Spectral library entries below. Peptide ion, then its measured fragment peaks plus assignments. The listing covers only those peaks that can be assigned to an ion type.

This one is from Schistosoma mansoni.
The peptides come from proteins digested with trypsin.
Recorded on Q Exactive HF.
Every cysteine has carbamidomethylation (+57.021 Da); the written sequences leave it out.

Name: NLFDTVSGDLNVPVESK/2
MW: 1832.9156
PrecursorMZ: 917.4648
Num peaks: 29
129.102 4 y1-H2O
169.133 4 int VP-CO
197.128 5 int VP
200.139 31 a2
228.134 16 b2
234.144 8 y2
263.102 3 int FD
326.170 10 int PVE
345.176 11 y3-H2O
346.139 8 int FDT-H2O
363.186 8 y3
364.149 6 int FDT
375.202 10 b3
413.202 4 int PVES
462.256 2 y4
541.297 5 y5-H2O
559.307 100 y5
573.266 4 b5-H2O
591.277 3 b5
658.375 8 y6
772.419 3 y7
885.500 7 y8
1000.525 3 y9
1057.552 12 y10
1144.581 39 y11
1243.651 7 y12
1344.695 4 y13
1459.726 7 y14
1606.791 3 y15
Assignment confidence: 99%

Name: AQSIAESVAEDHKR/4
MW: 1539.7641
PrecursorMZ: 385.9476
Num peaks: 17
84.045 25 imm(E-H2O)
84.081 20 imm(K-NH3)
86.097 74 imm(L/I)
101.071 10 imm(Q)
102.055 23 imm(E)
110.071 10 imm(H)
112.087 8 imm(R-NH3)
175.119 100 y1
200.103 8 b2
201.086 8 int AE
269.124 11 b3-H2O
287.134 6 b3
378.192 9 y6^2+
440.271 26 y3
555.297 15 y4
684.339 6 y5
755.379 27 y6
Assignment confidence: 99%